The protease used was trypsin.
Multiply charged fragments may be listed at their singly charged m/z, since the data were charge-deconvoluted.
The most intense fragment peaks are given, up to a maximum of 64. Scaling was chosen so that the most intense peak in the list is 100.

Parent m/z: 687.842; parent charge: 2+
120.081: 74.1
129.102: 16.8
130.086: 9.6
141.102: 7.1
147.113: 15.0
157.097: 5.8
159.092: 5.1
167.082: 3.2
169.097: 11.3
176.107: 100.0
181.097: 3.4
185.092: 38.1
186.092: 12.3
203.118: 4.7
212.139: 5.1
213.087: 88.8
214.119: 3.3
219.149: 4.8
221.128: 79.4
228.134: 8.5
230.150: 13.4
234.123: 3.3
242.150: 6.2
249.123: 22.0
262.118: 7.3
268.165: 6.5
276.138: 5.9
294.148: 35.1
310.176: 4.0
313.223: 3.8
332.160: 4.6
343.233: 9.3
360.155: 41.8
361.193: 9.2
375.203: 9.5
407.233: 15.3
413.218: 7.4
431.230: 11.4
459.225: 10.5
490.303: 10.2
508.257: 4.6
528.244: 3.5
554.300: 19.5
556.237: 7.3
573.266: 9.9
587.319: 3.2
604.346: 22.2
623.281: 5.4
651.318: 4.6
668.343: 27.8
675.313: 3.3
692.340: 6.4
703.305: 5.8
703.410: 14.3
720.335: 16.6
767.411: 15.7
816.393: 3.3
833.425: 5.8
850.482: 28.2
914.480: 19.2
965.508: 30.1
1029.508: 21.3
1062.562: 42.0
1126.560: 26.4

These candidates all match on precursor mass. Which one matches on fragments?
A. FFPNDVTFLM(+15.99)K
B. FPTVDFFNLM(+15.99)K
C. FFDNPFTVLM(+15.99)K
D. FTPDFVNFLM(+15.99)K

Choice D (FTPDFVNFLM(+15.99)K). b and y ions matched to peaks: 5 for A, 5 for B, 4 for C and 10 for D.

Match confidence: 99%
Labelled peaks: [(221.128, "a2"), (120.081, "immonium F"), (1062.562, "y9-CH4SO"), (360.155, "PDF internal"), (294.148, "y2"), (965.508, "y8-CH4SO"), (850.482, "y7-CH4SO"), (668.343, "y5"), (1126.560, "y9"), (604.346, "y5-CH4SO"), (249.123, "b2"), (1029.508, "y8"), (554.300, "y4"), (914.480, "y7"), (129.102, "y1-H2O"), (720.335, "PDFVNF internal"), (767.411, "y6"), (407.233, "y3"), (147.113, "y1"), (703.410, "y6-CH4SO"), (230.150, "y2-CH4SO"), (459.225, "PDFV internal"), (490.303, "y4-CH4SO"), (573.266, "PDFVN internal"), (130.086, "y1-NH3"), (375.203, "NFL internal"), (343.233, "y3-CH4SO"), (276.138, "y2-H2O"), (508.257, "FVNF internal"), (651.318, "y5-NH3")]